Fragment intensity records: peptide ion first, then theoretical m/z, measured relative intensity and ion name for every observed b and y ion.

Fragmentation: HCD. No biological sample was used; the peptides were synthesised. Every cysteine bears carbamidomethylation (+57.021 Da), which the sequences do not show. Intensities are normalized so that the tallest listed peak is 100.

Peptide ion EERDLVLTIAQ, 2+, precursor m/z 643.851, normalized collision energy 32
147.076 98 y1
218.114 100 y2
331.198 6 y3
371.690 1 b6++
415.194 1 b3
428.232 3 b7++
432.245 3 y4
478.756 10 b8++
530.221 6 b4
535.298 1 b9++
545.329 2 y5
643.305 12 b5
742.373 40 b6
855.457 37 b7
956.505 90 b8
1069.589 52 b9
1140.626 48 b10

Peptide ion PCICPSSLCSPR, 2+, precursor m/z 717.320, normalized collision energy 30
175.119 10 y1
258.091 64 b2
359.204 3 y3
371.175 24 b3
519.234 4 y4
531.205 18 b4
532.237 5 y9++
806.383 3 y7
903.435 100 y8
1063.466 69 y9
1176.550 43 y10
1336.581 8 y11

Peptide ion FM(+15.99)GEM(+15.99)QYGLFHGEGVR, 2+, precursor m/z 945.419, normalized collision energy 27
175.119 20 y1
295.111 10 b2
331.209 33 y3
481.175 8 b4
517.273 79 y5
654.332 65 y6
705.335 22 y12++
798.367 55 y14++
801.400 72 y7
871.885 22 y15++
914.484 11 y8
971.506 100 y9
1134.569 67 y10
1262.628 39 y11
1373.565 9 b11
1409.663 16 y12
1595.727 24 y14

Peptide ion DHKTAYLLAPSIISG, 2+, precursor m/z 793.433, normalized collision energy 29
163.071 15 y2
253.093 18 b2
276.155 17 y3
381.188 7 b3
389.239 2 y4
415.214 2 b7++
471.756 6 b8++
476.271 1 y5
482.236 2 b4
507.274 40 b9++
553.273 8 b5
555.801 14 b10++
573.324 58 y6
599.317 49 b11++
644.361 22 y7
655.859 42 b12++
712.401 26 b13++
716.336 12 b6
755.917 11 b14++
757.445 2 y8
829.420 20 b7
942.504 41 b8
1013.541 100 b9
1197.626 9 b11
1310.710 15 b12
1333.773 2 y13
1423.794 2 b13

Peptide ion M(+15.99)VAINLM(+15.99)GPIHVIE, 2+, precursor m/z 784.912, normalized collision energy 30
148.060 7 y1
247.111 73 b2
261.145 6 y2
318.148 100 b3
431.232 13 b4
497.272 14 y4
545.275 6 b5
605.310 6 b11++
654.844 4 b12++
658.359 7 b6
707.409 5 y6
711.386 1 b13++
711.395 1 y13++
764.430 25 y7
805.395 2 b7
862.416 1 b8
911.466 14 y8
1024.550 11 y9
1138.593 30 y10
1251.677 15 y11
1322.714 21 y12

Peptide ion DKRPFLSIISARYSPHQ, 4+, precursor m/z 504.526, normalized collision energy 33
147.076 87 y1
200.619 2 b3++
244.129 8 b2
284.135 11 y2
322.679 7 b5++
353.517 1 y9+++
379.221 22 b6++
381.188 12 y3
391.212 3 y10+++
422.737 17 b7++
429.714 4 y7++
462.273 3 b12+++
473.230 45 y8++
479.279 15 b8++
497.283 2 b4
516.628 3 b13+++
529.773 100 y9++
535.821 4 b9++
539.291 5 y14+++
545.639 21 b14+++
577.990 2 b15+++
579.338 5 b10++
586.315 36 y10++
591.325 27 y15+++
623.676 9 b16+++
629.831 77 y11++
631.283 2 y5
634.023 4 y16+++
644.352 20 b5
686.373 11 y12++
757.436 12 b6
774.438 3 b13++
817.954 15 b14++
844.468 8 b7
858.422 2 y7
945.454 9 y8
957.552 5 b8
1058.538 5 y9